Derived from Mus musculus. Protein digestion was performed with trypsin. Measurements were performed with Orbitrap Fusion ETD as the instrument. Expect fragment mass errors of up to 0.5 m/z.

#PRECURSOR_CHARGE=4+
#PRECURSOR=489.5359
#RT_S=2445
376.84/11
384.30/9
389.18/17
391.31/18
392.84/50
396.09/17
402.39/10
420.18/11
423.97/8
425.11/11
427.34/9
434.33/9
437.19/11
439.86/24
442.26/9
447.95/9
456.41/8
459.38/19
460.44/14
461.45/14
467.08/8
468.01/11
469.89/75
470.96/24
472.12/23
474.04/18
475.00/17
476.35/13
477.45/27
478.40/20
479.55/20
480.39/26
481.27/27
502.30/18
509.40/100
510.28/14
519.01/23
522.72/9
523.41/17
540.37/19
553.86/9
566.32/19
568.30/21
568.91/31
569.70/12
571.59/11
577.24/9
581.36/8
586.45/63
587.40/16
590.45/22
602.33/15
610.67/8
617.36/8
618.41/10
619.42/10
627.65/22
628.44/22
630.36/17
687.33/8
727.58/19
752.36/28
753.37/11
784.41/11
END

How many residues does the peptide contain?
A total of 19 residues.

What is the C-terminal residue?
R (arginine).

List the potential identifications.
LQSRPAVPPAPGPGQLTLR
Estimated confidence: 99%
Not ruled out: none

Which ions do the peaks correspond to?
* 389.18 = y3
* 392.84 = y7(2+)
* 469.89 = y9(2+)
* 474.04 = b9(2+)
* 502.30 = y4
* 509.40 = b10(2+)
* 553.86 = y11(2+)
* 586.45 = b12(2+)
* 602.33 = y12(2+)
* 630.36 = y5
* 687.33 = y6 or y14(2+)
* 752.36 = b7
* 753.37 = b7 iso1
* 784.41 = y7